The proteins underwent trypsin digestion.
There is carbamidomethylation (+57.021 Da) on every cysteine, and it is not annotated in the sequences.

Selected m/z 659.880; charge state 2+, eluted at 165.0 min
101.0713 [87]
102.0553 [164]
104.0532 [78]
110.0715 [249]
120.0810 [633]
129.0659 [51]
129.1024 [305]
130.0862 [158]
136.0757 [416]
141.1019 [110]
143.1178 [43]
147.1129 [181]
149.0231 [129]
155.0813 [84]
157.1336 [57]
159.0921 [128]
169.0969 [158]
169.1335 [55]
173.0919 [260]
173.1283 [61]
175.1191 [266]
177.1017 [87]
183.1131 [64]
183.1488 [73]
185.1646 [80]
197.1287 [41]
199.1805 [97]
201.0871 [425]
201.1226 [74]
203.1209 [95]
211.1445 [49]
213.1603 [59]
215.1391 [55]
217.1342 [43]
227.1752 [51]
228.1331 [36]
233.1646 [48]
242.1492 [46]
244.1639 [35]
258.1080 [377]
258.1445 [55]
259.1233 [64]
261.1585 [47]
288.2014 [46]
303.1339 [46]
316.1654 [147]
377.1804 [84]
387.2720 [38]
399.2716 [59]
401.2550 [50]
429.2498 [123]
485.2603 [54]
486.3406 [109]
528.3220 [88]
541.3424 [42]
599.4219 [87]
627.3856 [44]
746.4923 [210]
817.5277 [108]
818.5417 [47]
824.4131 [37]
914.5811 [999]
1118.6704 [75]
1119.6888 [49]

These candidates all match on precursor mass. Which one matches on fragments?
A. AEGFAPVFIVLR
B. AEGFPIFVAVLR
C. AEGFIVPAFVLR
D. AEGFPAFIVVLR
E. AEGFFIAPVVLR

D, peptide AEGFPAFIVVLR. Matches (b and y ions) = 8 for A, 8 for B, 8 for C, 11 for D and 8 for E.

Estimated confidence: 99%
Ion assignments: y8 914.5811 | immonium F 120.0810 | b2 201.0871 | b3 258.1080 | y1 175.1191 | a2 173.0919 | y6 746.4923 | immonium E 102.0553 | PA internal 169.0969 | FPA internal 316.1654 | PAFI internal 429.2498 | PA-CO internal 141.1019 | y4 486.3406 | y7 817.5277 | y5 599.4219 | IV-CO internal 185.1646 | y10 1118.6704 | IV internal 213.1603 | FI-CO internal 233.1646 | FI internal 261.1585 | y2 288.2014 | PAFIVV internal 627.3856 | y3 387.2720